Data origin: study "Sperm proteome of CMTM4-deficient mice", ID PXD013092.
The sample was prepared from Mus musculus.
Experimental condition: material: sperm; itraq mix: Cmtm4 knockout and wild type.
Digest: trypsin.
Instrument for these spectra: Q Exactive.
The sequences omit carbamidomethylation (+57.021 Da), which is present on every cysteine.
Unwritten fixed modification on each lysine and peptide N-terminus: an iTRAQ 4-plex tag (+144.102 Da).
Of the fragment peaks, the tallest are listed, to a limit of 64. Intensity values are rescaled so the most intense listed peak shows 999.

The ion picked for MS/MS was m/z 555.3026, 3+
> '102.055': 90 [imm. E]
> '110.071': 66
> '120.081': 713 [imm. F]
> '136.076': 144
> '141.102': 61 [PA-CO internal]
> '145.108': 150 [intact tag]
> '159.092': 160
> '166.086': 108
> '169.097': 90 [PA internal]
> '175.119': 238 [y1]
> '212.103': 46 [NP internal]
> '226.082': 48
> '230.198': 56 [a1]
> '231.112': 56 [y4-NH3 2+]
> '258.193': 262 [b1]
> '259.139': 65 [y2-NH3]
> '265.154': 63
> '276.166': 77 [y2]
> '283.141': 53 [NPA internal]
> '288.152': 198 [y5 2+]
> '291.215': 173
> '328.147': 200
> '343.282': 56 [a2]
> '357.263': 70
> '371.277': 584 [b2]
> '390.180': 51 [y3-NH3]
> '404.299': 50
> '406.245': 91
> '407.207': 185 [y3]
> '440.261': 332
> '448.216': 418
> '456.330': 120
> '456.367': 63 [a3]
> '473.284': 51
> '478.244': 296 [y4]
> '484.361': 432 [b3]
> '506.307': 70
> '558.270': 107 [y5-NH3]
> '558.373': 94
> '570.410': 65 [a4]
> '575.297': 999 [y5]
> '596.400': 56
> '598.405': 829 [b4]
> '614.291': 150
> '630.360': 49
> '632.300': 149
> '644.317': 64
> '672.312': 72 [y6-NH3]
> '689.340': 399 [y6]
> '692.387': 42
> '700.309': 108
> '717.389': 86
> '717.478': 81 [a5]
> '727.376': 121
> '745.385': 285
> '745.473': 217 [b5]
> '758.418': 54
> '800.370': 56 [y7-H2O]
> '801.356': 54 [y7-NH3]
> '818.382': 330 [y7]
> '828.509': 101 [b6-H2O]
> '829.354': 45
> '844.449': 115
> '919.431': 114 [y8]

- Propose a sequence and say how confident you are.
  LIINFTENPAMTR
Posterior probability: 0.99

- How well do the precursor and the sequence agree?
  Computed m/z 555.3034, giving -1.5 ppm error.

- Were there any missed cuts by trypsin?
  The peptide contains none.

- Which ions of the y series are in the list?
  y1, y2, y3, y4, y5, y6, y7 and y8.

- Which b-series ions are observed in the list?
  b1, b2, b3, b4 and b5.